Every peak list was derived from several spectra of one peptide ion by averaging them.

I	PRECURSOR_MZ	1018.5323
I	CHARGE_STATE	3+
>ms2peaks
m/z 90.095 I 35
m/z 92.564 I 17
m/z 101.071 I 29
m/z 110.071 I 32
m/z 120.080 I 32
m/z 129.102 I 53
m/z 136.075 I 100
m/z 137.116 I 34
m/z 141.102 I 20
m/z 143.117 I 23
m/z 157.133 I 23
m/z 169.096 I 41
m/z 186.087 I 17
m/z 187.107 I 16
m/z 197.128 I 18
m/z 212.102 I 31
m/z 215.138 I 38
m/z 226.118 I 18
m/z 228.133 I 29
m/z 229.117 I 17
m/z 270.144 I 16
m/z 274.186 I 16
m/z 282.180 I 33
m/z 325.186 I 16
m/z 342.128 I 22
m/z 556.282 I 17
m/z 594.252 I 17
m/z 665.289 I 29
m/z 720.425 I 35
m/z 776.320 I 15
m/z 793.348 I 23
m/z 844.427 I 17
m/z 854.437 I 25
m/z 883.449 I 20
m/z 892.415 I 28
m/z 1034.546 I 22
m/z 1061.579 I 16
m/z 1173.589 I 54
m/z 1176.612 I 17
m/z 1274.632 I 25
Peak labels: 101.071 -> imm. Q; 129.102 -> y1-18; 226.118 -> b2-18; 270.144 -> int(TPA); 282.180 -> int(PAI); 342.128 -> int(PED); 556.282 -> b10(2+); 594.252 -> y5; 665.289 -> y6; 776.320 -> y7-17; 793.348 -> y7; 883.449 -> b8; 892.415 -> y8; 1173.589 -> y11; 1274.632 -> y12
Leading candidate: KDKPEDAVLDVQGIATVTPAIVQACTQDK 90%
Modified residues: none | Intensity explained: 37% | Protein match: Acid stress chaperone HdeA (hdeA, P0AES9) | Residues: 63-91

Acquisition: Organism of origin: Escherichia coli. Fragmented using HCD.